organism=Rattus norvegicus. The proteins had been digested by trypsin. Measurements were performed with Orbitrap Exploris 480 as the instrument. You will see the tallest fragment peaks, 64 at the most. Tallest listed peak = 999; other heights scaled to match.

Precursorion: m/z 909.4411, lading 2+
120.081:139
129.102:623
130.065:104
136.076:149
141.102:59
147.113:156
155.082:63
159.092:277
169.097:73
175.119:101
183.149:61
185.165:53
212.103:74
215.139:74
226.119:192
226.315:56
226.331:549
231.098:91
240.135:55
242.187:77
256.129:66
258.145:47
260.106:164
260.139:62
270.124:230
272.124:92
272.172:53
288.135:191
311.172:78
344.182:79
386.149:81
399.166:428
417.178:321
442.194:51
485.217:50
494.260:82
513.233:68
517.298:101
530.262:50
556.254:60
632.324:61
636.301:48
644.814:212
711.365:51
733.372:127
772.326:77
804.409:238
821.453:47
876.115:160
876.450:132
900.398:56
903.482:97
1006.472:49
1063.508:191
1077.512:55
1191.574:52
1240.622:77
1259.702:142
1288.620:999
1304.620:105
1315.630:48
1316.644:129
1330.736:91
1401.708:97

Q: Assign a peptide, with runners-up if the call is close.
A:
1. WTELPQC[Carbamidomethyl]VATDQLEK: confident

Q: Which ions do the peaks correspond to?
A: 147.113: y1, 517.298: y4, 632.324: y5, 733.372: y6, 804.409: y7, 903.482: y8, 1063.508: y9, 1191.574: y10, 1288.620: y11, 644.814: y11^2, 1401.708: y12, 288.135: b2, 417.178: b3, 530.262: b4, 129.102: y1-H2O, 258.145: y2-H2O, 636.301: y11-NH3^2, 270.124: b2-H2O, 399.166: b3-H2O, 260.139: a2, 226.119: int PQ, 231.098: int TE, 260.106: int C[Carbamidomethyl]V, 344.182: int TEL, 386.149: int PQC[Carbamidomethyl], 485.217: int PQC[Carbamidomethyl]V, 556.254: int PQC[Carbamidomethyl]VA, 159.092: imm(W)
Probably mixed in: GDVMSTAC[Carbamidomethyl]GTPGYVAPEVLAQKPYSK/3 at m/z 909.44, with 272.124: b3, 494.260: y4, 821.453: y7, 1259.702: y11, 1330.736: y12